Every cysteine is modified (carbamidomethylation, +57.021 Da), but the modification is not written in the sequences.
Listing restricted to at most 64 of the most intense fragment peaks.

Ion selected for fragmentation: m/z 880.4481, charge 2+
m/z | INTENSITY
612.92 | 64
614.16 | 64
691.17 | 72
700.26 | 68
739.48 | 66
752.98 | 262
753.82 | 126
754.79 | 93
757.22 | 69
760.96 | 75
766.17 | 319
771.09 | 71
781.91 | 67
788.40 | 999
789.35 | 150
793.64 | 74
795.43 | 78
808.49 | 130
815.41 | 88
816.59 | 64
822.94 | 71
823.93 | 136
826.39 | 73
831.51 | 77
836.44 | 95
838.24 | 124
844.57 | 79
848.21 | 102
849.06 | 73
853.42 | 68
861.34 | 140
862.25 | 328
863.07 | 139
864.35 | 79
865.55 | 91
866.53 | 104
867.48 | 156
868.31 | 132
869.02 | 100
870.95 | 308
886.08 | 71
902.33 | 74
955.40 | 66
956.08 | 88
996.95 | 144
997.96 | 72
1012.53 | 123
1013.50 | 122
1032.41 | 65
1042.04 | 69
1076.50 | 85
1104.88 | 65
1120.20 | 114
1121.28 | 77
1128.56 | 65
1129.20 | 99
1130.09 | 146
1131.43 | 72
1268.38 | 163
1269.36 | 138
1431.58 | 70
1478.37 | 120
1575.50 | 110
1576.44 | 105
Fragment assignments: {"y14^2": 788.40, "precursor-18^2": 870.95, "y11": 1268.38, "y11 M+1": 1269.36, "y13": 1478.37, "y14": 1575.50, "y14 M+1": 1576.44, "b9": 956.08, "y6": 691.17}
ID: SPPPLPGFYISEEQAK (prob. 0.90)
Mods: none
Chemical formula: C82H122N18O25
Calculated monoisotopic mass: 1758.8829 Da
Error: -0.7 ppm
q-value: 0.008
Protein: Reticulon-like protein (KP509_02G059800, A0A8T2VEH4)
Location: 123-138
Taxon: Ceratopteris richardii
Residues the ladder does not order: S1-P2, P4-L5, P6-Y9, S11-K16

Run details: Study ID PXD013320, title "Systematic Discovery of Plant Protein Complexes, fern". Sample from Ceratopteris richardii. Experimental condition: run type: fraction series; material: frond extract; extract: native extract, size exclusion chromatography. The protease used was trypsin. Run on Orbitrap Fusion. Low-resolution MS/MS; allow 0.5 m/z on fragment masses.